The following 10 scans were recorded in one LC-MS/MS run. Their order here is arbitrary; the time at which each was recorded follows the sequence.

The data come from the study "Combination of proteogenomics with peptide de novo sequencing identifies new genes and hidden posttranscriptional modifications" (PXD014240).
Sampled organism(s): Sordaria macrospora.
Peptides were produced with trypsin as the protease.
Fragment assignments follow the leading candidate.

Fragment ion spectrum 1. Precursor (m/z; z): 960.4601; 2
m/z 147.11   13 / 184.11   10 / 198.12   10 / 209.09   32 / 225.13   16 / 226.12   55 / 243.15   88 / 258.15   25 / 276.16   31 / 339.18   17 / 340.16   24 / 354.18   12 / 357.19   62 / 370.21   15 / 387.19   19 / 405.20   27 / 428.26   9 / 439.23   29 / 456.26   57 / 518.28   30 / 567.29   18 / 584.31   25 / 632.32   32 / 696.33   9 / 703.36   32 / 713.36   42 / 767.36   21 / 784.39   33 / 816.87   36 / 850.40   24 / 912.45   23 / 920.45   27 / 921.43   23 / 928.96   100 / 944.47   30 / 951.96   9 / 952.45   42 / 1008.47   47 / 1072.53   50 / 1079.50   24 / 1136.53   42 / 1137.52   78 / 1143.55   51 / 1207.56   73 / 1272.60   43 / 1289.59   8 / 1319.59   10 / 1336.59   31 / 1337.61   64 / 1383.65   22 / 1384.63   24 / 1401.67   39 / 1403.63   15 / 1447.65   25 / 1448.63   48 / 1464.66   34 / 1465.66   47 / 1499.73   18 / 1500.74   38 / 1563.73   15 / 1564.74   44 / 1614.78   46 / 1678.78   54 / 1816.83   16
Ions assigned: 147.11 [y1 +K]; 276.16 [y2 +E]; 405.20 [y3 +E]; 518.28 [y4 +L]; 632.32 [y5 +N]; 703.36 [y6 +A]; 850.40 [y7 +M[+15.9949]]; 921.43 [y8 +A]; 1008.47 [y9 +S]; 1079.50 [y10 +A]; 1136.53 [y11 +G]; 1207.56 [y12 +A]; 1336.59 [y13 +E]; 1464.66 [y14 +Q]; 1563.73 [y15 +V]; 243.15 [b2 +NK]; 357.19 [b3 +N]; 456.26 [b4 +V]; 584.31 [b5 +Q]; 713.36 [b6 +E]; 784.39 [b7 +A]; 912.45 [b9 +GA]; 258.15 [y2-18]; 387.19 [y3-18]; 944.47 [y9-64]; 1072.53 [y11-64]; 1272.60 [y13-64]; 1319.59 [y13-17]; 1447.65 [y14-17]; 1499.73 [y15-64]; 225.13 [b2-18]; 226.12 [b2-17]; 339.18 [b3-18]; 340.16 [b3-17]; 439.23 [b4-17]; 567.29 [b5-17]; 696.33 [b6-17]; 767.36 [b7-17]; 1384.63 [b14-18]; 428.26 [a4]; 951.96 [p-17(2+)]; 1465.66 [y14 iso1]
Sequence: NKNVQEAGASAM[+15.9949]ANLEEK (99%)
RT: 14.2 min

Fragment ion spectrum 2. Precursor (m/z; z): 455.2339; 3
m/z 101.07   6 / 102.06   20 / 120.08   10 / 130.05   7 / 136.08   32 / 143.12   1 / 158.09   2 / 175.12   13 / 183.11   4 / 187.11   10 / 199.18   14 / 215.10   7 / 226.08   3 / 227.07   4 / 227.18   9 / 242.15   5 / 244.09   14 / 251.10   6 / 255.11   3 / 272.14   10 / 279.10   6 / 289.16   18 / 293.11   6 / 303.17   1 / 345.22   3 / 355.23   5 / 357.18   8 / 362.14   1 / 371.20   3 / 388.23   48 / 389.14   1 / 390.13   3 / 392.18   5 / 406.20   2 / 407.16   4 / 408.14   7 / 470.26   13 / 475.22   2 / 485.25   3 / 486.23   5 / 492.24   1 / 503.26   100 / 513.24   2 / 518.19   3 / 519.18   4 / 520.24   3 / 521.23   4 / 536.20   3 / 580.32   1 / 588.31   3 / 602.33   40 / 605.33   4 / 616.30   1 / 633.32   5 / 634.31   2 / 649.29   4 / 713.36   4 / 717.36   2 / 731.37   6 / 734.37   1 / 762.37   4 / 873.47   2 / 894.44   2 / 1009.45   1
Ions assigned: 175.12 [y1 +R]; 289.16 [y2 +N]; 388.23 [y3 +V]; 503.26 [y4 +D]; 602.33 [y5 +V]; 731.37 [y6 +E]; 894.44 [y7 +Y]; 1009.45 [y8 +D]; 227.18 [b2 +LL]; 355.23 [b3 +Q]; 470.26 [b4 +D]; 633.32 [b5 +Y]; 762.37 [b6 +E]; 158.09 [y1-17]; 272.14 [y2-17]; 371.20 [y3-17]; 485.25 [y4-18]; 486.23 [y4-17]; 713.36 [y6-18]; 616.30 [b5-17]; 199.18 [a2]; 605.33 [a5]; 187.11 [int(VD-28)]; 215.10 [int(VD)]; 242.15 [int(LQ)]; 244.09 [int(QD)]; 251.10 [int(DY-28)]; 279.10 [int(DY)]; 293.11 [int(YE)]; 357.18 [int(LQD)]; 390.13 [int(DYE-18)]; 392.18 [int(YEV)]; 407.16 [int(QDY)]; 408.14 [int(DYE)]; 520.24 [int(LQDY)]; 536.20 [int(QDYE)]; 101.07 [immonium Q]; 102.06 [immonium E]; 136.08 [immonium Y]
Sequence: LLQDYEVDVNR (99%)
RT: 43.6 min

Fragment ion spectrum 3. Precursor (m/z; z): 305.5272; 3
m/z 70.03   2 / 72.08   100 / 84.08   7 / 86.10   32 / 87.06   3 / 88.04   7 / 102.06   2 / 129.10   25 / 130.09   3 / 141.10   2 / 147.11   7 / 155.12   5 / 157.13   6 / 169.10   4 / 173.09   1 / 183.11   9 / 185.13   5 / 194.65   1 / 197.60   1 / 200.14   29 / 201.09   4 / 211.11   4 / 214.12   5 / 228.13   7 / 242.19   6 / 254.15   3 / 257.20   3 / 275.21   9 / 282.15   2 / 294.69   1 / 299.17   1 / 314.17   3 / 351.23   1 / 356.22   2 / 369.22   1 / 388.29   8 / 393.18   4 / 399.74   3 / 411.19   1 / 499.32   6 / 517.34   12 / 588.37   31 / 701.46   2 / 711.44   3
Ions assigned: 147.11 [y1 +K]; 275.21 [y2 +K]; 388.29 [y3 +I]; 194.65 [y3(2+)]; 517.34 [y4 +E]; 588.37 [y5 +A]; 294.69 [y5(2+)]; 701.46 [y6 +L]; 351.23 [y6(2+)]; 214.12 [b2 +VN]; 129.10 [y1-18]; 130.09 [y1-17]; 257.20 [y2-18]; 499.32 [y4-18]; 399.74 [y7-17(2+)]; 157.13 [int(LA-28)]; 173.09 [int(AE-28)]; 185.13 [int(LA)]; 200.14 [int(NL-28)]; 201.09 [int(AE)]; 228.13 [int(NL)]; 242.19 [int(IK)]; 299.17 [int(NLA)]; 314.17 [int(LAE)]; 72.08 [immonium V]; 84.08 [immonium K-17]; 86.10 [immonium L/I]; 87.06 [immonium N]; 102.06 [immonium E]
Sequence: VNLAEIKK (99%)
RT: 13.7 min

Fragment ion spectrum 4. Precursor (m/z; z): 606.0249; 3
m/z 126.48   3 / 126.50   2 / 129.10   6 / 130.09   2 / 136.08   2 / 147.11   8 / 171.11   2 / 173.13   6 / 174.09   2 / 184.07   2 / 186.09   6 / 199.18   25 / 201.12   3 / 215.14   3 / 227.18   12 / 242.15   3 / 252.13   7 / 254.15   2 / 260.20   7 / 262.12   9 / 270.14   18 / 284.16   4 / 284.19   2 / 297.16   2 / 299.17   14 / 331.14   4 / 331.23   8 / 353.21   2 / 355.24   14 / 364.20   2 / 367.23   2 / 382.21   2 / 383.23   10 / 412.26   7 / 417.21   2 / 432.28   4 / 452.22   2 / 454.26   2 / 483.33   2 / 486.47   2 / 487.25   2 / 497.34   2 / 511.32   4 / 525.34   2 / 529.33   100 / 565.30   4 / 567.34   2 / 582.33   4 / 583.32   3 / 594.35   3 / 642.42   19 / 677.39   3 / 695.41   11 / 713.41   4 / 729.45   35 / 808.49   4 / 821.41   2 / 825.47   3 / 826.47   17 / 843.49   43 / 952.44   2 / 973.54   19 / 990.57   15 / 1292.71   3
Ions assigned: 147.11 [y1 +K]; 260.20 [y2 +L]; 331.23 [y3 +A]; 432.28 [y4 +T]; 529.33 [y5 +P]; 642.42 [y6 +L]; 729.45 [y7 +S]; 843.49 [y8 +N]; 990.57 [y9 +F]; 227.18 [b2 +LL]; 355.24 [b3 +Q]; 412.26 [b4 +G]; 525.34 [b5 +I]; 713.41 [b7 +TS]; 129.10 [y1-18]; 130.09 [y1-17]; 511.32 [y5-18]; 825.47 [y8-18]; 826.47 [y8-17]; 973.54 [y9-17]; 695.41 [b7-18]; 808.49 [b8-18]; 199.18 [a2]; 497.34 [a5]; 171.11 [int(GI)]; 173.13 [int(SL-28)]; 186.09 [int(QG)]; 201.12 [int(SL)]; 215.14 [int(IT)]; 242.15 [int(LQ)]; 252.13 [int(PTA-18)]; 262.12 [int(FN)]; 270.14 [int(PTA)]; 299.17 [int(LQG)]; 383.23 [int(LPTA)]
Sequence: LLQGITSLFNSLPTALK (99%)
RT: 100.8 min

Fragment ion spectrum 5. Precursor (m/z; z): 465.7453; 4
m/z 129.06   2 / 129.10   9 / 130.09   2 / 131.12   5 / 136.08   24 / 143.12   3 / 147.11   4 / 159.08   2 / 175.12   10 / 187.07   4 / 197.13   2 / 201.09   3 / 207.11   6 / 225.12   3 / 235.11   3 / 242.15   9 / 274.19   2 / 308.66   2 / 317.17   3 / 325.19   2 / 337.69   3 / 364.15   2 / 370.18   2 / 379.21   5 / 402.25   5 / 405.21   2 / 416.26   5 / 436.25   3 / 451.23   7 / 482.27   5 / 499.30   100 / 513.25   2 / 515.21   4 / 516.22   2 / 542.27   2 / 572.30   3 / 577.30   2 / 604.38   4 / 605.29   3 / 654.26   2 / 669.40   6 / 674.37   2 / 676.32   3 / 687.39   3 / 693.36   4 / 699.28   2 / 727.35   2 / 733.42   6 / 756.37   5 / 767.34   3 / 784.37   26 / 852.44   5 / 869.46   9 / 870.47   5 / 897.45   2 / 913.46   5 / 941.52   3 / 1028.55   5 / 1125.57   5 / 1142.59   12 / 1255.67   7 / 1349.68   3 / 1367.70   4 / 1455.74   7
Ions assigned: 147.11 [y1 +K]; 604.38 [y5]; 733.42 [y6 +E]; 870.47 [y7 +H]; 941.52 [y8 +A]; 1028.55 [y9 +S]; 1142.59 [y10 +N]; 1255.67 [y11 +I]; 1455.74 [y13 +AE]; 242.15 [b2 +LQ]; 405.21 [b3 +Y]; 605.29 [b5 +AE]; 129.10 [y1-18]; 130.09 [y1-17]; 1125.57 [y10-17]; 1367.70 [y12-17]; 225.12 [b2-17]; 727.35 [b13-17(2+)]; 577.30 [a5]; 364.15 [int(YAE)]; 136.08 [immonium Y]
Sequence: LQYAEINSAHETLSRK (99%)
RT: 24.4 min

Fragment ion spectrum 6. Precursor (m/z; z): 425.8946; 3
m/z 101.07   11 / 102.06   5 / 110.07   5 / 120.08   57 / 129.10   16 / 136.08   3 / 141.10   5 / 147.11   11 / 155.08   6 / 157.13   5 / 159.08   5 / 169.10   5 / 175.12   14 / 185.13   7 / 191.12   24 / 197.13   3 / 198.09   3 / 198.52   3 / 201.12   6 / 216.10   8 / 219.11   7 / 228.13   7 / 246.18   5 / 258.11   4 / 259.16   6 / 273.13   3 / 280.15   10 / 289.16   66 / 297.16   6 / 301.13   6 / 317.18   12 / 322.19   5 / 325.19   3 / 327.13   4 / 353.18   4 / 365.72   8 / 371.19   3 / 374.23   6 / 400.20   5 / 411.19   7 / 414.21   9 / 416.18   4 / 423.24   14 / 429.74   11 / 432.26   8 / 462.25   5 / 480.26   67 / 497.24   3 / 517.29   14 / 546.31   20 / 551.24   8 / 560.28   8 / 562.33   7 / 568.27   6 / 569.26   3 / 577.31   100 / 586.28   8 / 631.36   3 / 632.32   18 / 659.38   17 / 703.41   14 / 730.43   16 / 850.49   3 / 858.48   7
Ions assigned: 175.12 [y1 +R]; 322.19 [y2 +F]; 423.24 [y3 +T]; 480.26 [y4 +G]; 577.31 [y5 +P]; 289.16 [y5(2+)]; 159.08 [b2 +AS]; 416.18 [b4 +QE]; 586.28 [b6 +LG]; 462.25 [y4-18]; 560.28 [y5-17]; 280.15 [y5-18(2+)]; 568.27 [b6-18]; 569.26 [b6-17]; 155.08 [int(PG)]; 198.09 [int(SQ-18)]; 216.10 [int(SQ)]; 258.11 [int(QE)]; 325.19 [int(GLPG)]; 353.18 [int(QEL-18)]; 371.19 [int(QEL)]; 102.06 [immonium E]; 120.08 [immonium F]
Sequence: ASQELGLPGTFR (99%)
Likely interfering peptide: KKGFTPAQLAINWVK [z=4] - 147.11 [y1]; 246.18 [y2]; 432.26 [y3]; 546.31 [y4]; 562.33 [b5]; 659.38 [b6]; 730.43 [b7]; 858.48 [b8]
RT: 49.6 min

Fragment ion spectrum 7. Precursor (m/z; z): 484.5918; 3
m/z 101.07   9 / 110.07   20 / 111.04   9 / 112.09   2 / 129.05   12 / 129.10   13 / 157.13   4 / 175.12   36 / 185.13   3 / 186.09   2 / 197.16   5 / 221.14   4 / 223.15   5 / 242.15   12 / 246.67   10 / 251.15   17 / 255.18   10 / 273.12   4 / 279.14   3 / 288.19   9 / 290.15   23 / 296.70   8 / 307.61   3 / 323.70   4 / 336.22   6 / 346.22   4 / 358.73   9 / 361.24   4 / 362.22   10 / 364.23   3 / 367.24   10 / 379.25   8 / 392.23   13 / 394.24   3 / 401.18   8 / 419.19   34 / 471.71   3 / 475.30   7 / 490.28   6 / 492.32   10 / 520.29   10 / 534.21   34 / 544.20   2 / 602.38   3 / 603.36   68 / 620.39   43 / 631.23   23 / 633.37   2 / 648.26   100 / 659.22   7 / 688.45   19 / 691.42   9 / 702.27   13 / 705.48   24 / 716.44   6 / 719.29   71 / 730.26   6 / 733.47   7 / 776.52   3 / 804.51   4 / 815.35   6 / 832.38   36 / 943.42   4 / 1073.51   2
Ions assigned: 175.12 [y1 +R]; 290.15 [y2 +D]; 419.19 [y3 +E]; 534.21 [y4 +D]; 648.26 [y5 +N]; 719.29 [y6 +A]; 832.38 [y7 +L]; 379.25 [b3 +KIH]; 246.67 [b4(2+) +L]; 620.39 [b5 +Q]; 733.47 [b6 +L]; 367.24 [b6(2+)]; 804.51 [b7 +A]; 273.12 [y2-17]; 401.18 [y3-18]; 631.23 [y5-17]; 702.27 [y6-17]; 815.35 [y7-17]; 943.42 [y8-17]; 471.71 [y8-18(2+)]; 361.24 [b3-18]; 362.22 [b3-17]; 475.30 [b4-17]; 602.38 [b5-18]; 603.36 [b5-17]; 716.44 [b6-17]; 358.73 [b6-17(2+)]; 394.24 [b7-17(2+)]; 705.48 [a6]; 776.52 [a7]; 157.13 [int(LA-28)]; 185.13 [int(LA)]; 186.09 [int(AN)]; 223.15 [int(IH-28)]; 242.15 [int(LQ)]; 251.15 [int(IH)]; 364.23 [int(IHL)]; 101.07 [immonium Q]; 110.07 [immonium H]; 112.09 [immonium R-17]
Sequence: KIHLQLANDEDR (99%)
RT: 16.5 min

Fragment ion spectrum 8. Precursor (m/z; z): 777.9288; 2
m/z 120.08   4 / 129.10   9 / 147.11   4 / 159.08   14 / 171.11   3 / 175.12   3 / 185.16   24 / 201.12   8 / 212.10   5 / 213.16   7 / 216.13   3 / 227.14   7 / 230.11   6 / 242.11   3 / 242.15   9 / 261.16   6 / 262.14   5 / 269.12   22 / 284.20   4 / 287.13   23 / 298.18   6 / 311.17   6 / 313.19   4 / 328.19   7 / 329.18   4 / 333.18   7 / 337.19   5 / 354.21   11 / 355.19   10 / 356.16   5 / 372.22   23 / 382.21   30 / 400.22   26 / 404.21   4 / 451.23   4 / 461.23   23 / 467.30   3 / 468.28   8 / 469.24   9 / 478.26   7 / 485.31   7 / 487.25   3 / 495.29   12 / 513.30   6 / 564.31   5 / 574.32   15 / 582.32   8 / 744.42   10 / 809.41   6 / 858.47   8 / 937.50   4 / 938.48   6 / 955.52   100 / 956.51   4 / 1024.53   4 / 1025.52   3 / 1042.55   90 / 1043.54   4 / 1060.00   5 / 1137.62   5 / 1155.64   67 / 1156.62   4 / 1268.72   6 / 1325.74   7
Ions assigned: 147.11 [y1 +K]; 262.14 [y2 +D]; 333.18 [y3 +A]; 404.21 [y4 +A]; 461.23 [y5 +G]; 574.32 [y6 +L]; 744.42 [y8 +GL]; 858.47 [y9 +N]; 955.52 [y10 +P]; 478.26 [y10(2+)]; 1042.55 [y11 +S]; 1155.64 [y12 +L]; 1268.72 [y13 +L]; 1325.74 [y14 +G]; 159.08 [b2 +SA]; 230.11 [b3 +A]; 287.13 [b4 +G]; 400.22 [b5 +L]; 513.30 [b6 +L]; 129.10 [y1-18]; 1025.52 [y11-17]; 1137.62 [y12-18]; 212.10 [b3-18]; 269.12 [b4-18]; 382.21 [b5-18]; 495.29 [b6-18]; 582.32 [b7-18]; 372.22 [a5]; 485.31 [a6]; 171.11 [int(GL)]; 201.12 [int(LS)]; 242.15 [int(AGL)]; 284.20 [int(GLL)]; 298.18 [int(LSP)]; 313.19 [int(AAGL)]; 356.16 [int(SPNG)]
Sequence: SAAGLLSPNGLLGAADK (99%)
RT: 66.3 min

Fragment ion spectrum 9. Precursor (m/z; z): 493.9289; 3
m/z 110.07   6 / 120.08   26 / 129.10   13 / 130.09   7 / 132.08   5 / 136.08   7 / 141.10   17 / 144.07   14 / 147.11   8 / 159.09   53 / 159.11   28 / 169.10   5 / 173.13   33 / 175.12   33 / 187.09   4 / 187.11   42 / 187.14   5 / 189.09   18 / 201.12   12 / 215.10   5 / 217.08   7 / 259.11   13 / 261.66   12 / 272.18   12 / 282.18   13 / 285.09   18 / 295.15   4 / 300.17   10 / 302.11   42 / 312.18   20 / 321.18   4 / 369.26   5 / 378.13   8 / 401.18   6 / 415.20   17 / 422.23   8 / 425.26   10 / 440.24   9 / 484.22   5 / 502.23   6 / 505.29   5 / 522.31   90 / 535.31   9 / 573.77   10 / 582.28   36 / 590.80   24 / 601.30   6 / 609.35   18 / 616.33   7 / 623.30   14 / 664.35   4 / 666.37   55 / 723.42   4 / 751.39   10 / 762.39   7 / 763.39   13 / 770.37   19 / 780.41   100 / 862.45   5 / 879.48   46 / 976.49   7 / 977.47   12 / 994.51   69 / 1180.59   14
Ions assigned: 175.12 [y1 +R]; 312.18 [y2 +H]; 425.26 [y3 +I]; 522.31 [y4 +P]; 261.66 [y4(2+)]; 609.35 [y5 +S]; 666.37 [y6 +G]; 780.41 [y7 +N]; 879.48 [y8 +V]; 440.24 [y8(2+)]; 994.51 [y9 +D]; 1180.59 [y10 +W]; 590.80 [y10(2+)]; 187.11 [b2 +VS]; 601.30 [b5 +IWD]; 295.15 [y2-17]; 505.29 [y4-17]; 762.39 [y7-18]; 763.39 [y7-17]; 862.45 [y8-17]; 976.49 [y9-18]; 977.47 [y9-17]; 582.28 [y10-17(2+)]; 169.10 [b2-18]; 282.18 [b3-18]; 159.11 [a2]; 173.13 [int(SI-28)]; 201.12 [int(SI)]; 215.10 [int(DV)]; 259.11 [int(NGS)]; 272.18 [int(IW-28)]; 300.17 [int(IW)]; 302.11 [int(WD)]; 401.18 [int(WDV)]; 415.20 [int(IWD)]; 502.23 [int(SIWD)]; 110.07 [immonium H]; 159.09 [immonium W]
Sequence: VSIWDVNGSPIHR (99%)
RT: 49.4 min

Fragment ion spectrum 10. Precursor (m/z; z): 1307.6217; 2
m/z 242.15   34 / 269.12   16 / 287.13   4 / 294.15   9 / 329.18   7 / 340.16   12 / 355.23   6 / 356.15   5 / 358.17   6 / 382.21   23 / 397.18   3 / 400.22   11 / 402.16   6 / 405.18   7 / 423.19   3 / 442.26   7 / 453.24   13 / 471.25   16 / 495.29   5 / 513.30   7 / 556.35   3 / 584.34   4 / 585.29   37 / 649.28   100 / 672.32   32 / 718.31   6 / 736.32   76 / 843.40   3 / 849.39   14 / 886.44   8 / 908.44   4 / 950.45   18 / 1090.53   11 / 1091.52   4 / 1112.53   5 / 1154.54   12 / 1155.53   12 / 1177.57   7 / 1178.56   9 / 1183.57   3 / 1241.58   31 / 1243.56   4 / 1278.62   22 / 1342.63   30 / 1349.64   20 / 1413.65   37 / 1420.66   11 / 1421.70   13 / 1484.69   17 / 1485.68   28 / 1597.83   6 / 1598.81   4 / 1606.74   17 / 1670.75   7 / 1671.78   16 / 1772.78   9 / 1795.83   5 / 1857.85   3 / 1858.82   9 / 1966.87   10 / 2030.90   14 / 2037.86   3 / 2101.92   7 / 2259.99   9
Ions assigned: 294.15 [y2 +M[+15.9949]K]; 423.19 [y3 +E]; 649.28 [y5 +PE]; 736.32 [y6 +S]; 849.39 [y7 +L]; 950.45 [y8 +T]; 1154.54 [y10 +GF]; 1241.58 [y11 +S]; 1342.63 [y12 +T]; 1413.65 [y13 +A]; 1484.69 [y14 +A]; 1670.75 [y15 +W]; 2030.90 [y19]; 2101.92 [y20 +A]; 2259.99 [y22 +SA]; 242.15 [b3 +GAI]; 355.23 [b4 +I]; 442.26 [b5 +S]; 513.30 [b6 +A]; 584.34 [b7 +A]; 405.18 [y3-18]; 585.29 [y5-64]; 672.32 [y6-64]; 718.31 [y6-18]; 1090.53 [y10-64]; 1177.57 [y11-64]; 1278.62 [y12-64]; 495.29 [b6-18]; 1112.53 [b12-18]; 1183.57 [b13-18]; 556.35 [a7]; 287.13 [int(SAAG)]; 356.15 [int(PEE)]
Sequence: GAIISAAGDSTWAATSGFTLSPEEM[+15.9949]K (99%)
RT: 76.8 min